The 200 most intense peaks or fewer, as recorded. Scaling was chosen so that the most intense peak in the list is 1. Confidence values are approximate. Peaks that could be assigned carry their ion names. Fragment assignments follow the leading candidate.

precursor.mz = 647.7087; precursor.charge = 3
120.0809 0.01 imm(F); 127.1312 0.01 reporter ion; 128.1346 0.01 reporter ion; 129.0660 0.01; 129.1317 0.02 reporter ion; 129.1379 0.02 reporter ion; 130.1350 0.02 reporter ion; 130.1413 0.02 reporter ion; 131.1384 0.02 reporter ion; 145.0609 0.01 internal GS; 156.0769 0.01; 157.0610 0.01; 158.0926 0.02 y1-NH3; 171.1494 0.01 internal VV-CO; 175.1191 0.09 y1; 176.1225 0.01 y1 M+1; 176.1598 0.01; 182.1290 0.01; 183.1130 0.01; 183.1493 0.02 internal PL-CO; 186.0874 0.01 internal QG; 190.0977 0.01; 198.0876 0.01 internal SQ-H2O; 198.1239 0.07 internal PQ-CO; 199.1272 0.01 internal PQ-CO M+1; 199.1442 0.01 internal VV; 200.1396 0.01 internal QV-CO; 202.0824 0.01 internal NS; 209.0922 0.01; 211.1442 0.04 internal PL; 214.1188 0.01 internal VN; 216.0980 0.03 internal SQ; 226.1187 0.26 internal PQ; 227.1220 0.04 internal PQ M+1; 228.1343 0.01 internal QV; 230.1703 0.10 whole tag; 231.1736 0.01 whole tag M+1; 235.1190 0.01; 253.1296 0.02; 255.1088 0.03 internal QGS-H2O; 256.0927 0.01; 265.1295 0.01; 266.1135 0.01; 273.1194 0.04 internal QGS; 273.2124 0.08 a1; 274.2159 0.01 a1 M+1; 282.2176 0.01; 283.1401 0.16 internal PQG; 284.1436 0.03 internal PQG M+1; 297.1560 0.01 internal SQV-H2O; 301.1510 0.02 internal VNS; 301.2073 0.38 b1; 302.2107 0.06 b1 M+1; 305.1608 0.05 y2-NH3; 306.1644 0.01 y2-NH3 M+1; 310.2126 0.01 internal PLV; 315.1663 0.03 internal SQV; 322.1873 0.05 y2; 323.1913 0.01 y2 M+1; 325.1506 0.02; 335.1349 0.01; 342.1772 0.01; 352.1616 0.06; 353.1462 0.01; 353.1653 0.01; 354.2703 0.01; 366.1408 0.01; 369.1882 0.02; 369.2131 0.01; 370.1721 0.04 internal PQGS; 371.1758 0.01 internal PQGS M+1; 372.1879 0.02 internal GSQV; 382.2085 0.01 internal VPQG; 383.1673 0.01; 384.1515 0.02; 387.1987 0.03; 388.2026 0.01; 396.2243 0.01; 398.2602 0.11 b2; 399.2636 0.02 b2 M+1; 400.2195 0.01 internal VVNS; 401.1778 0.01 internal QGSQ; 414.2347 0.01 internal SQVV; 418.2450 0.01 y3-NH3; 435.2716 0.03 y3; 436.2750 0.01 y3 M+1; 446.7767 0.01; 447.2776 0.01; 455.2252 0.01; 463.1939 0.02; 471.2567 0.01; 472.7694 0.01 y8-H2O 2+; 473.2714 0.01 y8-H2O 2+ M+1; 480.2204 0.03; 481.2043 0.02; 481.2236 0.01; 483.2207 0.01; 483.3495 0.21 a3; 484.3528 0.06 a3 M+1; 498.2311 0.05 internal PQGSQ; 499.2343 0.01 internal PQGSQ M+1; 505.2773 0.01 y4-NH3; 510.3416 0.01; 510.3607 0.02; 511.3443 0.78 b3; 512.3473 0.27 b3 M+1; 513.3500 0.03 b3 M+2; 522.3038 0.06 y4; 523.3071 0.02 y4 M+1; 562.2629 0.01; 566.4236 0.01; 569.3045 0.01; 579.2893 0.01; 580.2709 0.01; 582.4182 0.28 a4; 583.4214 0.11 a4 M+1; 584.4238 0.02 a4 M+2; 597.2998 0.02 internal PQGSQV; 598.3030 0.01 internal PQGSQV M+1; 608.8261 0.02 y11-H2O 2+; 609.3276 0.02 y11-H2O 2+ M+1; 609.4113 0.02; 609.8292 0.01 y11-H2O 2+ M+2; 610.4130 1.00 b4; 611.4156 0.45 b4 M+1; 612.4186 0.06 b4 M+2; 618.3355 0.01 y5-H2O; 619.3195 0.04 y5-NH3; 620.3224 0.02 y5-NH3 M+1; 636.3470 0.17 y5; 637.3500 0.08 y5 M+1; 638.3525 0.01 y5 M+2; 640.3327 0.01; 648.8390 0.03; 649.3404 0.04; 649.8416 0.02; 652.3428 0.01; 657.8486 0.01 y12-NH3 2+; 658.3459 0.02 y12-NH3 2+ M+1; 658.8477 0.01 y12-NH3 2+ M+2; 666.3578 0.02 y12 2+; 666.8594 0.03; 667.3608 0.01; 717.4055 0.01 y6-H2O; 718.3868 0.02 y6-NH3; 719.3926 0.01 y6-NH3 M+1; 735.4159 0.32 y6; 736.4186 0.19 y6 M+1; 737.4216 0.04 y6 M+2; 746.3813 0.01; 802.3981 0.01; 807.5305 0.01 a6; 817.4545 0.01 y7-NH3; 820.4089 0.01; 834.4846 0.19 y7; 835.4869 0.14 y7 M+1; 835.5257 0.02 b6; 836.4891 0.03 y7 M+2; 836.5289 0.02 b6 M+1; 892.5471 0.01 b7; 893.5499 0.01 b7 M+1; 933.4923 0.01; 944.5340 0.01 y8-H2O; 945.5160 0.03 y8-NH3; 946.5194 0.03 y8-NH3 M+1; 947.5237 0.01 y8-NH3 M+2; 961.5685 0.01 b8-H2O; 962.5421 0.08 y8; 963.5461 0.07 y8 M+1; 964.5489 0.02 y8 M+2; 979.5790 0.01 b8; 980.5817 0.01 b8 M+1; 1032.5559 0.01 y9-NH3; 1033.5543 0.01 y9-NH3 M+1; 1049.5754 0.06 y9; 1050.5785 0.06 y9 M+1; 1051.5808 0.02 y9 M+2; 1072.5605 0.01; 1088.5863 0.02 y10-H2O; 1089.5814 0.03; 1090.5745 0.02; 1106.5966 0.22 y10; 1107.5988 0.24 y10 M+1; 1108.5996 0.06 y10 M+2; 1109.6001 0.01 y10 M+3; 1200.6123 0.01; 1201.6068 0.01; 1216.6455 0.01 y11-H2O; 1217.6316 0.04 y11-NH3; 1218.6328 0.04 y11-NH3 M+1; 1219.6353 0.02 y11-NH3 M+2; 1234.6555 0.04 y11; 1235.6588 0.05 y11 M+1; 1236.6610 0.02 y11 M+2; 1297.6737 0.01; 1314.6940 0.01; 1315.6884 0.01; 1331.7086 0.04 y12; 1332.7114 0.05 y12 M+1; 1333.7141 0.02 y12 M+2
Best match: (+229.16)-APLVPQGSQVVNSLFR, 0.99
Modifications: a TMT 6/10/11-plex tag on the N-terminus; Theoretical neutral mass: 1940.1046 Da; Precursor error: -0.2 ppm; Explained intensity: 90%; Bond coverage: 15 of 15; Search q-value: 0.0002; Source protein: Inositol-3-phosphate synthase (Inos, O97477); Residues: 472-487; Protein's organism: Drosophila melanogaster; Neutral mass: 1940.104 Da; Stretches of unproven order: none

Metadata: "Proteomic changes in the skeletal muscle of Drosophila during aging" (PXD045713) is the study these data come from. This sample is of Drosophila melanogaster origin. Recorded for this sample: run type: fraction series; strain: w1118; material: thorax (skeletal muscle), male; mixed conditions: age 1 week and 8 weeks; fraction: 9. Proteins were cut into peptides with trypsin. Tandem mass spectra were obtained on Orbitrap Fusion by means of HCD fragmentation.